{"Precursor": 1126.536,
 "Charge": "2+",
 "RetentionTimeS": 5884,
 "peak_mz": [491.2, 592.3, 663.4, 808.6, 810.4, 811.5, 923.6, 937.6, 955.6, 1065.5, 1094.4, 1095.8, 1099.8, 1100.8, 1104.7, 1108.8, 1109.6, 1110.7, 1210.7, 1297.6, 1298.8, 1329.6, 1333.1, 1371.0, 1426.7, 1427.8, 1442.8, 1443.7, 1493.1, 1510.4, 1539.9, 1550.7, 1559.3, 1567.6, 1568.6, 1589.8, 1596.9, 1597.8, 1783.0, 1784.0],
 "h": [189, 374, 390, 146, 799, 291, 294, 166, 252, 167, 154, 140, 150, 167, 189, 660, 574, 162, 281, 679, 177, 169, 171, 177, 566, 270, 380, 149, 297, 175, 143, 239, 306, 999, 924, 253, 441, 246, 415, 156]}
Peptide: VGGQQGEGIESTGEIFATAMNR (secure, 99%)
Modified residues: none
Formula: C93H150N28O35S
Calculated mass: 2251.0539 Da
Share of listed intensity explained: 62%
Backbone bonds with an ion: 12 of 21
Order not fixed by the main ion series: V1-Q5, G6-E7, G13-E14, A19-R22
Peak assignments: {"491.2": "y4", "592.3": "y5", "663.4": "y6", "808.6": "b9-18", "810.4": "y7", "811.5": "y7+i", "923.6": "y8", "937.6": "b10-18", "955.6": "b10", "1109.6": "y10", "1110.7": "y10+i", "1210.7": "y11", "1297.6": "y12", "1298.8": "y12+i", "1329.6": "b14", "1426.7": "y13", "1427.8": "y13+i", "1442.8": "b15", "1443.7": "b15+i", "1539.9": "y14", "1589.8": "b16", "1596.9": "y15", "1597.8": "y15+i", "1783.0": "y17", "1784.0": "y17+i"}

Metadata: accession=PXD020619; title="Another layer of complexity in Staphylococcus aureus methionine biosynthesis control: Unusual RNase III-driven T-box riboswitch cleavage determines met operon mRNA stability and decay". Taxonomy: Staphylococcus aureus subsp. aureus str. Newman. The sample: strain: Newman; material: cells; medium: chemically defined medium without methionine; treatment: methionine addition after methionine deprivation; dose: 10 mM methionine; time: 60 min after methionine addition; method: Orbitrap Elite, label-free. The protease used was trypsin. Fragmentation = CID. The fragment scans are low resolution (about ±0.5 m/z).